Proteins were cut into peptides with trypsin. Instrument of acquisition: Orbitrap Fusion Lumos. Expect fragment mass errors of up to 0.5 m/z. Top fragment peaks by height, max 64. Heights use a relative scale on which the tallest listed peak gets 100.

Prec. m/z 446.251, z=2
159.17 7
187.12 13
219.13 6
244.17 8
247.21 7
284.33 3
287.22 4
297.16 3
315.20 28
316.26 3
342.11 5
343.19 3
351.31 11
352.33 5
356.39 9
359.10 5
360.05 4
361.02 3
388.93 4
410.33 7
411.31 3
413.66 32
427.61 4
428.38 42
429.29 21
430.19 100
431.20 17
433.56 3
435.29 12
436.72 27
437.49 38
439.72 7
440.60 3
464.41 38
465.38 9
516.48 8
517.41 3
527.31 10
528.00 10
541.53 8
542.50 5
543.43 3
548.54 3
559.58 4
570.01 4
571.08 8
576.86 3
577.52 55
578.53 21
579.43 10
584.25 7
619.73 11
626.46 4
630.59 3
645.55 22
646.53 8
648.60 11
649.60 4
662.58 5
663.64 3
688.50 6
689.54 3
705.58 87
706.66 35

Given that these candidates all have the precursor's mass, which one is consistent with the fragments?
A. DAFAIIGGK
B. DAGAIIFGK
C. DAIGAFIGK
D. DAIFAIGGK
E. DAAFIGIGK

The answer is DAGAIIFGK, option B. Matched b and y ion counts: 5 for A, 12 for B, 7 for C, 5 for D and 5 for E.

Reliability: almost certain, 99%
Peak annotations:
a2+	159.17
b2+	187.12
b3+	244.17
a4+	287.22
b4-H2O+	297.16
b4+	315.20
y3+	351.31
b5-H2O+	410.33
b5+	428.38
precursor-H2O++	437.49
y4+	464.41
y4+ iso1	465.38
b6+	541.53
y5+	577.52
y5+ iso1	578.53
y6+	648.60
y6+ iso1	649.60
y7+	705.58
y7+ iso1	706.66